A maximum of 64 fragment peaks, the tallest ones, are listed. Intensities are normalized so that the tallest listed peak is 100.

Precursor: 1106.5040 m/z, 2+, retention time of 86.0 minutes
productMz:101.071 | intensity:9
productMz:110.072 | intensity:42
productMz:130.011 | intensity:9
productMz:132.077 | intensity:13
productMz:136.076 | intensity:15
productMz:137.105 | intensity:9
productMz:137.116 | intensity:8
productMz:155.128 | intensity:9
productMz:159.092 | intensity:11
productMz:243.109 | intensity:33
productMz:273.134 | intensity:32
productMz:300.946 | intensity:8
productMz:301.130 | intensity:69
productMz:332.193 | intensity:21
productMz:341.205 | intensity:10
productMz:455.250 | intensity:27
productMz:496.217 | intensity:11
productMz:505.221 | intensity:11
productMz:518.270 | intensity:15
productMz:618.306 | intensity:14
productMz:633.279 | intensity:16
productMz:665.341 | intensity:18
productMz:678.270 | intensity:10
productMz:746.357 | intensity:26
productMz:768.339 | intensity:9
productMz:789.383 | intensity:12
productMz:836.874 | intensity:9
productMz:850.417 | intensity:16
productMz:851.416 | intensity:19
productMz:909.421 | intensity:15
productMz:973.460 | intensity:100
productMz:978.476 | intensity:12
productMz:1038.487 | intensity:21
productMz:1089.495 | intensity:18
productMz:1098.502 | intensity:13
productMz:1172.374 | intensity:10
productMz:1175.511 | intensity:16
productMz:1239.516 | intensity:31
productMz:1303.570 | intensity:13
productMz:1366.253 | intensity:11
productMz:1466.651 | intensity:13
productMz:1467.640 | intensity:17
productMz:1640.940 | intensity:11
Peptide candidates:
* HYGFQLYQSDPSGNYGGWK(+8.01) (0.99)
Calculated mass: 2210.9901 Da
Matched intensity: 59%
Bonds covered: 12 of 18
Source protein: Proteasome subunit alpha type-4 (PSMA4, P25789)
Protein positions: 142-160
Species: Homo sapiens
Order taken from the database: H1-Y2, G3-F4, S9-D10, P11-S12, G13-N14
Peak labels: [(155.13, "y1 +K(+8.01)"), (341.21, "y2 +W"), (455.25, "y4 +GG"), (618.31, "y5 +Y"), (789.38, "y7 +GN"), (973.46, "y9 +PS"), (1175.51, "y11 +SD"), (1303.57, "y12 +Q"), (1466.65, "y13 +Y"), (301.13, "b2 +HY"), (505.22, "b4 +GF"), (633.28, "b5 +Q"), (746.36, "b6 +L"), (909.42, "b7 +Y"), (137.12, "y1-H2O"), (273.13, "a2"), (496.22, "int. YGFQ"), (101.07, "imm(Q)"), (110.07, "imm(H)"), (136.08, "imm(Y)"), (159.09, "imm(W)")]

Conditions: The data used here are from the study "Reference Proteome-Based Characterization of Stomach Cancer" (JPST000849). Sample origin: Homo sapiens. Sample conditions: strain: SNU-1; material: cells; health: stomach cancer; fraction: fraction 7. Protease used: trypsin. For these measurements the instrument was Q Exactive and fragmentation was done by HCD.